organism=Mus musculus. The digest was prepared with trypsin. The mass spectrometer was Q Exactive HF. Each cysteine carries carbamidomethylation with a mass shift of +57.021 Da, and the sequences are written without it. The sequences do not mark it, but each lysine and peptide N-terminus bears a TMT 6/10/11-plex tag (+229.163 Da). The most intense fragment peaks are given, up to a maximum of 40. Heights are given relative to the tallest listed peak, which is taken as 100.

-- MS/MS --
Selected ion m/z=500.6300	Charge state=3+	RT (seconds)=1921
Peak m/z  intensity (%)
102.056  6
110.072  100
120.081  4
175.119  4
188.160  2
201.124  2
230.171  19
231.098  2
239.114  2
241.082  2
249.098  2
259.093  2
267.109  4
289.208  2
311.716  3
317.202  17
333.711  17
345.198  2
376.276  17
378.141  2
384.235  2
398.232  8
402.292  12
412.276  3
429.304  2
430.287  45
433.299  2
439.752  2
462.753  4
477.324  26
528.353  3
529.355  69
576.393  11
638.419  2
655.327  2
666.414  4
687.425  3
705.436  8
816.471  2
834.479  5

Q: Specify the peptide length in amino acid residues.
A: It contains 9 residues.

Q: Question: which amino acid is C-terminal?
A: K, lysine.

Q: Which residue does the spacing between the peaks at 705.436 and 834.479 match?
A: Observed difference: 129.043. Matching residue: glutamate (E). Residue mass: 129.043.

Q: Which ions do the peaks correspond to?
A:
y_1 +K 376.28
y_2 +T 477.32
y_3 +V 576.39
y_4 +E 705.44
y_5 +E 834.48
b_1 +S 317.20
b_2 +I 430.29
b_3 +V 529.36
b_4 +H 666.41
b_4++ 333.71
b_5++ +E 398.23
b_6++ +E 462.75
y_4-H2O 687.43
y_5-H2O 816.47
b_2-H2O 412.28
a_1 289.21
a_2 402.29
a_4 638.42
internal VT 201.12
internal EE-CO 231.10
internal HE-CO 239.11
internal EE-H2O 241.08
internal HE-H2O 249.10
internal EE 259.09
internal HE 267.11
immonium E 102.06
immonium H 110.07
whole tag 230.17

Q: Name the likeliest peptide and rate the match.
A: SIVHEEVTK 90%